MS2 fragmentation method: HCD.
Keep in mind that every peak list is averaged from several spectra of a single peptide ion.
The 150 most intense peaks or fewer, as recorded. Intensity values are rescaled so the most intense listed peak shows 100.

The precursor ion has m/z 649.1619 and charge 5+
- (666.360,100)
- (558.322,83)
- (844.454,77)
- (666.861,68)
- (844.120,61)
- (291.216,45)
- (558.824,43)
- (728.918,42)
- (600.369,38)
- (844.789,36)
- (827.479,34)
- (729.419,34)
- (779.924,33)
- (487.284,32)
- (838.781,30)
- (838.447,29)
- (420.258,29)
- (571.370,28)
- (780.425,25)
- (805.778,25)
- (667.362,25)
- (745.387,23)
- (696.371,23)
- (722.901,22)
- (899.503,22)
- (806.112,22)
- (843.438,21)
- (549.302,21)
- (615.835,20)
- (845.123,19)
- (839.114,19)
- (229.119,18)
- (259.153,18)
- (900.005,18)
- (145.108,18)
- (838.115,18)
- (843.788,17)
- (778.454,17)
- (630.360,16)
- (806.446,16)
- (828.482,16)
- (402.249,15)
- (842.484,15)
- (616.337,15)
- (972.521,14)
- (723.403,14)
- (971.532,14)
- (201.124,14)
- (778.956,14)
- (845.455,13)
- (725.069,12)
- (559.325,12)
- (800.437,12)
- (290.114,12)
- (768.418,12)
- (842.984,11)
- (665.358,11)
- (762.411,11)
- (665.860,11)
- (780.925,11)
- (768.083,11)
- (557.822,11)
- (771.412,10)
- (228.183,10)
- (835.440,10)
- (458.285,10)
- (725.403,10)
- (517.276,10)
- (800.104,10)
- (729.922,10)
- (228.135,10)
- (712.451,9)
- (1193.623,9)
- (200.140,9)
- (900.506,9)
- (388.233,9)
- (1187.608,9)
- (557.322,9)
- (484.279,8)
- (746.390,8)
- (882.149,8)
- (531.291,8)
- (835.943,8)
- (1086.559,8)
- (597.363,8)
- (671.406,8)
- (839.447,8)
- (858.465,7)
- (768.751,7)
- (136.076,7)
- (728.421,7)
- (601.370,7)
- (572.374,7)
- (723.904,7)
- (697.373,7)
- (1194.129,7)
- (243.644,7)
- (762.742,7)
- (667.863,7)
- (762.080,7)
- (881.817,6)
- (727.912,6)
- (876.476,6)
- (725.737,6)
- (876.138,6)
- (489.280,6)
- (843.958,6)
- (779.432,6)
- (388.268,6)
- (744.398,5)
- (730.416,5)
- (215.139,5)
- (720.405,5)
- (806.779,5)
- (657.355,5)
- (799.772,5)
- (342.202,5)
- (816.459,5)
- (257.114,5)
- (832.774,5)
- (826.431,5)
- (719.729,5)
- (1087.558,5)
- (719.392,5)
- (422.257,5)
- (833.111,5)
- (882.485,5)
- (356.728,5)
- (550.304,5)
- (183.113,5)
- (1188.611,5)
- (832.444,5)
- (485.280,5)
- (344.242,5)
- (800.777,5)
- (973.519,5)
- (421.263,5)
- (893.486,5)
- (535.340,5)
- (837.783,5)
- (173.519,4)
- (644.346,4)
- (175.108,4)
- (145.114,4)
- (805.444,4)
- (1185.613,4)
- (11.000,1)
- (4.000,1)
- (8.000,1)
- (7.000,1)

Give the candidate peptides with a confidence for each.
[iTRAQ4plex]-NLNIIDLEK[iTRAQ4plex]DVQNLTDK[iTRAQ4plex]FFEEK[iTRAQ4plex] (prob. 0.99)

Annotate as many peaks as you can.
m/z 666.360: y8++
m/z 558.322: y6++
m/z 844.454: y17+++ M+1
m/z 666.861: y8++ M+1
m/z 844.120: y17+++
m/z 291.216: y1
m/z 558.824: y6++ M+1
m/z 728.918: b10++
m/z 844.789: y17+++ M+2
m/z 827.479: b6
m/z 729.419: b10++ M+1
m/z 779.924: y10++
m/z 420.258: y2
m/z 780.425: y10++ M+1
m/z 805.778: y16+++
m/z 667.362: y8++ M+2
m/z 696.371: y4
m/z 722.901: y9++
m/z 899.503: b13++
m/z 806.112: y16+++ M+1
m/z 843.438: y5
m/z 549.302: y3
m/z 615.835: y7++
m/z 845.123: y17+++ M+3
m/z 229.119: internal-ID
m/z 259.153: b1
m/z 900.005: b13++ M+1
m/z 145.108: whole tag
m/z 778.454: b11++
m/z 630.360: internal-DLEK[iTRAQ4plex]
m/z 806.446: y16+++ M+2
m/z 828.482: b6 M+1
m/z 402.249: y2-H2O
m/z 842.484: b12++
m/z 616.337: internal-EK[iTRAQ4plex]DV
m/z 723.403: y9++ M+1
m/z 201.124: internal-ID-CO
m/z 778.956: b11++ M+1
m/z 725.069: y14+++
m/z 559.325: y6++ M+2
m/z 768.418: y15+++ M+1
m/z 842.984: b12++ M+1
m/z 780.925: y10++ M+2
m/z 768.083: y15+++
m/z 771.412: y10-NH3++
m/z 835.440: y11-NH3++
m/z 458.285: a3
m/z 725.403: y14+++ M+1
m/z 517.276: internal-EK[iTRAQ4plex]D
m/z 729.922: b10++ M+2
m/z 228.135: internal-LN
m/z 712.451: b5
m/z 200.140: internal-LN-CO
m/z 900.506: b13++ M+2
m/z 388.233: internal-K[iTRAQ4plex]D
m/z 882.149: y18+++ M+1
m/z 531.291: y3-H2O
m/z 835.943: y11-NH3++ M+1
m/z 671.406: b9++
m/z 768.751: y15+++ M+2
m/z 723.904: y9++ M+2
m/z 697.373: y4 M+1
m/z 667.863: y8++ M+3
m/z 881.817: y18+++
m/z 725.737: y14+++ M+2
m/z 489.280: internal-TDK[iTRAQ4plex]
m/z 843.958: y11++
m/z 730.416: b10++ M+3
m/z 215.139: internal-LT
m/z 720.405: b10-NH3++
m/z 806.779: y16+++ M+3
m/z 657.355: y8-H2O++
m/z 342.202: internal-IID
m/z 882.485: y18+++ M+2
m/z 550.304: y3 M+1
m/z 344.242: a2
m/z 421.263: y2 M+1
m/z 893.486: y12++

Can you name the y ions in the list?
y1, y2, y3, y4, y5, y6, y7, y8, y9, y10, y11, y12, y14, y15, y16, y17 and y18.

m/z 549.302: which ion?
Assignment for m/z 549.302: y3, i.e. the last 3 residues (EEK), charge 1+.

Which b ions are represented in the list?
b1, b5, b6, b9, b10, b11, b12 and b13.